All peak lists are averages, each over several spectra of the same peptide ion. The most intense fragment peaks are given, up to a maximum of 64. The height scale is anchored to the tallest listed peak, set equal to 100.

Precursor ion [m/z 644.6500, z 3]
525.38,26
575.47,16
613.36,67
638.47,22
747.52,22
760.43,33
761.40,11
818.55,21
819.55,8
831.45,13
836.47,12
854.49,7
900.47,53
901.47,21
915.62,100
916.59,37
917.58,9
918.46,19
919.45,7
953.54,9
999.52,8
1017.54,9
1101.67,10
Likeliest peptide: HVGGDM(+15.99)FASVPAGDAILMK
Confidence: confident
Mods: oxidation on M6
Formula: C84H134N22O26S2
Intensity explained: 84%
Bonds covered: 8 of 18
Organism: Zea mays
Order not shown by the fragments: H1-M6, G13-D14, A15-K19
Peak labels:
m/z 575.47: y5+
m/z 613.36: b6+
m/z 747.52: y7+
m/z 760.43: b7+
m/z 761.40: b7+ isotope
m/z 818.55: y8+
m/z 819.55: y8+ isotope
m/z 831.45: b8+
m/z 900.47: b9-H2O+
m/z 901.47: b9-H2O+ isotope
m/z 915.62: y9+
m/z 916.59: y9+ isotope
m/z 918.46: b9+
m/z 919.45: b9+ isotope
m/z 999.52: b10-H2O+
m/z 1017.54: b10+
m/z 1101.67: y11+

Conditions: Organism: Zea mays. The fragmentation method was HCD. The fragment scans are low resolution (about ±0.5 m/z).